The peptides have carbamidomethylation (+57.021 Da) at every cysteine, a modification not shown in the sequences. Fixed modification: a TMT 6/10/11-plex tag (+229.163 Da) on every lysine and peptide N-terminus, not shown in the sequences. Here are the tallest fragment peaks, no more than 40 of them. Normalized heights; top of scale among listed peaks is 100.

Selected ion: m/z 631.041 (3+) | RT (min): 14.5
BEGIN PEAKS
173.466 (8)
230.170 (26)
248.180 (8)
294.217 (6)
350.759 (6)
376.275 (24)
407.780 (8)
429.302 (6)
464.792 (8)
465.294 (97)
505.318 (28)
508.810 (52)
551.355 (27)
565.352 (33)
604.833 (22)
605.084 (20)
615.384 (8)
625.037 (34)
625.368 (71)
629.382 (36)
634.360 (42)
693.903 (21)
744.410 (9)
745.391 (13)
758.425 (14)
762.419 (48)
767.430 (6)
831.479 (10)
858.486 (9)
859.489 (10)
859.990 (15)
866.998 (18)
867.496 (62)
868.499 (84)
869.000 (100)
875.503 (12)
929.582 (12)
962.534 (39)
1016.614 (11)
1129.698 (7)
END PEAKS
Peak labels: intact tag = 230.170 | b1^2 = 294.217 | b2^2 = 350.759 | y1 = 376.275 | b3^2 = 407.780 | b4^2 = 465.294 | y2 = 505.318 | b5^2 = 508.810 | b6^2 = 565.352 | precursor-H2O^3 = 625.037 | precursor-NH3^3 = 625.368 | b7^2 = 629.382 | y3 = 634.360 | b8^2 = 693.903 | y4-H2O = 744.410 | y4-NH3 = 745.391 | b9^2 = 758.425 | y4 = 762.419 | y5 = 875.503 | b4 = 929.582 | y6 = 962.534 | b5 = 1016.614 | b6 = 1129.698
ID: KLNDSIQEEK (prob. 0.99)
Monoisotopic mass: 1890.1031 Da; Matched intensity: 61%; From protein: Uncharacterized protein (CTHT_0059960, G0SEW7); Protein positions: 347-356; Stretches of unproven order: none

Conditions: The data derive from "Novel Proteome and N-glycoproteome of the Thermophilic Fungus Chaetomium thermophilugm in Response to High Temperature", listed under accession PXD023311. The biological material was derived from Thermochaetoides thermophila. The study asks how the thermophilic fungus Chaetomium thermophilum adapts to high temperature. Mycelia grown for 3 days at the minimum, optimum and maximum growth temperatures (30, 50 and 55 °C) were compared by TMT-labelled quantitative proteomics and HILIC-enriched N-glycoproteomics. Experimental condition: strain: CGMCC 3.17990; material: mycelium; medium: CCM medium; time: 3 days growth; temperature: 30, 50 and 55 °C mixed in one TMT set; fraction: 13. The enzyme used for digestion was trypsin. Which instrument and fragmentation? Q Exactive Plus and HCD.